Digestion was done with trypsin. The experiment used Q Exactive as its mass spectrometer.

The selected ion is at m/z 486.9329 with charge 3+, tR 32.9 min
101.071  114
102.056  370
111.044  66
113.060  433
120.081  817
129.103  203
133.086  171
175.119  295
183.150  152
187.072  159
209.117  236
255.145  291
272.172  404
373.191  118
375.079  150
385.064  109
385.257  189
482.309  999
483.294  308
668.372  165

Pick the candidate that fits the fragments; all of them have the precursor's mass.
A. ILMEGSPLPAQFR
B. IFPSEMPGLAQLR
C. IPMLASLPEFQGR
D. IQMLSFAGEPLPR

D fits best.

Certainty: 99%
Matched peaks:
482.309  y4
120.081  immonium F
272.172  y2
102.056  immonium E
175.119  y1
255.145  y2-NH3
385.257  y3
668.372  y6
187.072  internal-GE
373.191  b3
101.071  immonium Q